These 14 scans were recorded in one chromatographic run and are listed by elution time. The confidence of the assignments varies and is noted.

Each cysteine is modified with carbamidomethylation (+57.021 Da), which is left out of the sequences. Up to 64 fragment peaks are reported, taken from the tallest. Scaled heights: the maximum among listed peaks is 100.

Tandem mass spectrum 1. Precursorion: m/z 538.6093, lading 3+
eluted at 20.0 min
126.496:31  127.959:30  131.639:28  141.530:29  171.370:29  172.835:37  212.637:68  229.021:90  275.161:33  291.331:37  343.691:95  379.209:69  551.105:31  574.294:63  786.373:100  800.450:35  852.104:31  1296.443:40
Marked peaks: 275.161 (b5²⁺), 343.691 (b6²⁺), 379.209 (b7²⁺), 574.294 (y6), 786.373 (y8)
Putative IDs:
* TRPPPHAAPDGPTSGR, probability 0.90
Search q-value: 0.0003

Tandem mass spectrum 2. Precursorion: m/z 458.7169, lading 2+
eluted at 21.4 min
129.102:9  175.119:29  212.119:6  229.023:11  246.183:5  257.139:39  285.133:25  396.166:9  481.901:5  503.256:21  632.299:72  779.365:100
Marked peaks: 129.102 (y1-H2O), 257.139 (a2), 285.133 (b2), 396.166 (b3-H2O), 503.256 (y5), 632.299 (y6), 779.365 (y7)
Putative IDs:
* HFEANNGK, probability 0.90
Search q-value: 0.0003

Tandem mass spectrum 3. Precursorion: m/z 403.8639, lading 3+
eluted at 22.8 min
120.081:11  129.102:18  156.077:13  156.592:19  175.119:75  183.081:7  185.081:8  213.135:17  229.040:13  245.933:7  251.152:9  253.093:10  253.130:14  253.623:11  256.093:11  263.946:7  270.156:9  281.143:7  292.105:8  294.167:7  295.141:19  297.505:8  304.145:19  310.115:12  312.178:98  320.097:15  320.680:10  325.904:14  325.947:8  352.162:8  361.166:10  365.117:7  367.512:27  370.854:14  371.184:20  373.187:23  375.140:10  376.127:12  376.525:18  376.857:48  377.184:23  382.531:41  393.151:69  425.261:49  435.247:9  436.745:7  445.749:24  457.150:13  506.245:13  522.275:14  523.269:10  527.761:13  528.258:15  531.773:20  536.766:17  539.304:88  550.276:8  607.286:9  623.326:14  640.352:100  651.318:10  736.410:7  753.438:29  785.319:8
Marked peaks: 156.592 (y2²⁺), 175.119 (y1), 213.135 (y3²⁺), 251.152 (internal HL), 253.093 (internal DH), 256.093 (b3-CH4SO), 270.156 (y4²⁺), 294.167 (y2-H2O), 297.505 (y7³⁺), 310.115 (internal GDH), 312.178 (y2), 320.680 (y5²⁺), 382.531 (p-CH4SO³⁺), 393.151 (b4-CH4SO), 425.261 (y3), 436.745 (y7-H2O²⁺), 445.749 (y7²⁺), 457.150 (b4), 522.275 (y4-NH3), 523.269 (y9-NH3²⁺), 531.773 (y9²⁺), 539.304 (y4), 607.286 (b6-CH4SO), 623.326 (y5-NH3), 640.352 (y5), 736.410 (y6-NH3), 753.438 (y6), 785.319 (b7)
Putative IDs:
* M[Oxidation]GDHLTNLHR, probability 0.99
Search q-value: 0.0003

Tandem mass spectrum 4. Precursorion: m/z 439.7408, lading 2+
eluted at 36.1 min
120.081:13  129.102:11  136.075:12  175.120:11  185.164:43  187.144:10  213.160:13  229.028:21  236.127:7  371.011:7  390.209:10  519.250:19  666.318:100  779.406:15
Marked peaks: 120.081 (F immonium), 175.120 (y1), 185.164 (a2), 213.160 (b2), 390.209 (y3), 519.250 (y4), 666.318 (y5), 779.406 (y6)
Putative IDs:
* VIFENTR, probability 0.99
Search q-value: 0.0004

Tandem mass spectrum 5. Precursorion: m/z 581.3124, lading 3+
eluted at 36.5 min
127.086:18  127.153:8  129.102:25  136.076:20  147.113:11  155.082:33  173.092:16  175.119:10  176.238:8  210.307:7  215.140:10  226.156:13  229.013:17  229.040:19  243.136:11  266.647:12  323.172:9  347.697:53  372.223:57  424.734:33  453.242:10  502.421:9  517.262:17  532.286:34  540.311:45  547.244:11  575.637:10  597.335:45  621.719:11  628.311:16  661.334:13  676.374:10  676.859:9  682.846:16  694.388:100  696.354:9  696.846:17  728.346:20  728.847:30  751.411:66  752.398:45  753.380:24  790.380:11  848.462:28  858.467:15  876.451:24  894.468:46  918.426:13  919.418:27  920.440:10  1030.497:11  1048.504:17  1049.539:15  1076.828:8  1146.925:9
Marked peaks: 127.086 (internal GP-CO), 129.102 (y1-H2O), 147.113 (y1), 155.082 (internal GP), 173.092 (a2), 226.156 (internal PK), 323.172 (internal PGPA), 347.697 (y8²⁺), 372.223 (y4), 424.734 (y10²⁺), 453.242 (y11²⁺), 540.311 (y6), 575.637 (p-NH3³⁺), 597.335 (y7), 694.388 (y8), 751.411 (y9), 848.462 (y10), 876.451 (b10-H2O), 894.468 (b10), 1049.539 (y13)
Putative IDs:
* EAGPKPLGSGPGPGPAPGAK, probability 0.90
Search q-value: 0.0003

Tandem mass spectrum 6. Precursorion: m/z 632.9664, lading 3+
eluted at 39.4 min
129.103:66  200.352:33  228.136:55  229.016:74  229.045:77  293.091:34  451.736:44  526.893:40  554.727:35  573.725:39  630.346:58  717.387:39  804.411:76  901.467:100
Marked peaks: 129.103 (y1-H2O), 630.346 (y6), 717.387 (y7), 804.411 (y8), 901.467 (y9)
Putative IDs:
* KDSFSQESSPSSPSDLAK, probability 0.60
* another sequence or form, probability 0.40

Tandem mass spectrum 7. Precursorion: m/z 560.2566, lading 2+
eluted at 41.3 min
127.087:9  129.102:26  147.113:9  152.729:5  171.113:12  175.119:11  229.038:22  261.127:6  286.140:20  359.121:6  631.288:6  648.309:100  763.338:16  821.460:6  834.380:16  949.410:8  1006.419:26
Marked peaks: 171.113 (b2), 175.119 (y1), 286.140 (b3), 359.121 (internal GDAD), 631.288 (y5-NH3), 648.309 (y5), 763.338 (y6), 834.380 (y7), 949.410 (y8), 1006.419 (y9)
Putative IDs:
* LGDADPNFDR, probability 0.99
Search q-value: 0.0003

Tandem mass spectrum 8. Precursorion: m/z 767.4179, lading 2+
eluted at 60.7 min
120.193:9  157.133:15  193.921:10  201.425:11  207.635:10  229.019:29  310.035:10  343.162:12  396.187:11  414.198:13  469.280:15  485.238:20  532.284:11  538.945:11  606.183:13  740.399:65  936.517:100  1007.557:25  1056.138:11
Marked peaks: 157.133 (a2), 343.162 (internal LGGD), 396.187 (b5-H2O), 414.198 (b5), 469.280 (y4), 740.399 (y7), 936.517 (y9), 1007.557 (y10)
Putative IDs:
* ALGGDLAPVPSSPQPK, probability 0.90
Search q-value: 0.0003

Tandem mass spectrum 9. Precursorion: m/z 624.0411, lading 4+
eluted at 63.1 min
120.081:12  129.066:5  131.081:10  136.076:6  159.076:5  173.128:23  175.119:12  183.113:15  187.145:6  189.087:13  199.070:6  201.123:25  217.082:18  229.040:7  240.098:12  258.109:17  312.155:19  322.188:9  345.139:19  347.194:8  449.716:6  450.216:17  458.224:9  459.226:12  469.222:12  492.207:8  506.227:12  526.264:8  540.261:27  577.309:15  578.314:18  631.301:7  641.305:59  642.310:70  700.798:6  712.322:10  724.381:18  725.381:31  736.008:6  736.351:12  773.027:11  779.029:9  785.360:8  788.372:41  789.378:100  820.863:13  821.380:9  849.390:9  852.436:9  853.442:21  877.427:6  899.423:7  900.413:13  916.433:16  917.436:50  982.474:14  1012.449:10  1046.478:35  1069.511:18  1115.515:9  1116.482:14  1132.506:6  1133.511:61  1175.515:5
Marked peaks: 131.081 (a2), 136.076 (Y immonium), 159.076 (b2), 175.119 (y1), 526.264 (y4), 712.322 (y6), 736.008 (y19³⁺), 779.029 (y20³⁺), 785.360 (y13²⁺), 820.863 (y14²⁺), 849.390 (y7), 877.427 (y15²⁺), 1012.449 (y8), 1175.515 (y9)
Putative IDs:
* GTESLDHLAGLSHYYHADTSYR, probability 0.90
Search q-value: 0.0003

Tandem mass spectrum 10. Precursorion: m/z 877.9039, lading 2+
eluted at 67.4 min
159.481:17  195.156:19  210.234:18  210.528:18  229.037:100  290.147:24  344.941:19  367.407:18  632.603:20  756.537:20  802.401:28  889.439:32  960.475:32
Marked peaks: 290.147 (y2), 802.401 (y7), 889.439 (y8), 960.475 (y9)
Putative IDs:
* ISDFGQM[Oxidation]ASGLNIDDR, probability 0.90
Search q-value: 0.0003

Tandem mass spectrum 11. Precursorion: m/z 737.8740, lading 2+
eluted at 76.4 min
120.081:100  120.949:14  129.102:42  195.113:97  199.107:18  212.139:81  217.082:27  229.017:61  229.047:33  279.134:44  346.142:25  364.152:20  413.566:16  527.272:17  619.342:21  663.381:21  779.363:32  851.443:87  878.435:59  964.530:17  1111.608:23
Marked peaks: 120.081 (F immonium), 129.102 (y1-H2O), 217.082 (b2), 346.142 (b3-H2O), 364.152 (b3), 851.443 (y8), 964.530 (y9), 1111.608 (y10)
Putative IDs:
* ESFFISTQLSSTK, probability 0.90
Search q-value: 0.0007

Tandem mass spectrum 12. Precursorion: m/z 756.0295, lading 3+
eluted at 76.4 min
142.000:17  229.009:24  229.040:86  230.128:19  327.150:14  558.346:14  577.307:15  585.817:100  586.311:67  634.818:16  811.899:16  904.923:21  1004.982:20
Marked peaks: 230.128 (a2), 327.150 (b3-H2O), 558.346 (y5), 577.307 (y11-NH3²⁺), 585.817 (y11²⁺), 634.818 (y12-NH3²⁺), 811.899 (y15²⁺), 904.923 (y17²⁺), 1004.982 (y19²⁺)
Putative IDs:
* WASLADSYSDPGLTEDGLGRR, probability 0.90
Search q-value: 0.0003

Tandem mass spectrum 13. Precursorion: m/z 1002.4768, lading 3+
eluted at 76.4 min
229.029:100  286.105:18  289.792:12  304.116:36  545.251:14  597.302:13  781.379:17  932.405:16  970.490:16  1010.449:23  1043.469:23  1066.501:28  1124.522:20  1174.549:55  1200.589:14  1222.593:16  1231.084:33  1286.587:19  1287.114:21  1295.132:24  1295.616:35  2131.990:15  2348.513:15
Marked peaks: 286.105 (b3-H2O), 304.116 (b3), 545.251 (b5), 597.302 (y5), 970.490 (b9-NH3), 1066.501 (y19²⁺), 1174.549 (y21²⁺), 1222.593 (y22-NH3²⁺), 1231.084 (y22²⁺), 1286.587 (y23-NH3²⁺), 1295.132 (y23²⁺), 2131.990 (y19)
Putative IDs:
* SDTLQITDLGVSGAREEFVETCPSEHK, probability 0.60
* another sequence or form, probability 0.40

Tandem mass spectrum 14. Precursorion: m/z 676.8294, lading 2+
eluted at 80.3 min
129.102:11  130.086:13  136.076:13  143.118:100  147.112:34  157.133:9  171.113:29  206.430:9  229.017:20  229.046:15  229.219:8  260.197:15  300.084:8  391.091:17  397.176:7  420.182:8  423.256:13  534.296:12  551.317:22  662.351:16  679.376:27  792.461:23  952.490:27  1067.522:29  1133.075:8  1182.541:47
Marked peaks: 129.102 (y1-H2O), 130.086 (y1-NH3), 136.076 (Y immonium), 143.118 (a2), 147.112 (y1), 171.113 (b2), 260.197 (y2), 391.091 (internal DDC), 423.256 (y3), 534.296 (y4-NH3), 551.317 (y4), 662.351 (y5-NH3), 679.376 (y5), 792.461 (y6), 952.490 (y7), 1067.522 (y8), 1182.541 (y9)
Putative IDs:
* GLDDCLQQYIK, probability 0.99
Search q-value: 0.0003

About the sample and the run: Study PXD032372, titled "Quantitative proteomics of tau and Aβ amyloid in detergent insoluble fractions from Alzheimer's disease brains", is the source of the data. Source organism: Homo sapiens. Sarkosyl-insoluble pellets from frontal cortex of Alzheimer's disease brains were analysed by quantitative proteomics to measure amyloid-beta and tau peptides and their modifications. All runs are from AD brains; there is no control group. Sample details: material: frontal cortex; clinical group: Alzheimer's disease. The protease here was trypsin. Which instrument and fragmentation? Orbitrap Eclipse and HCD.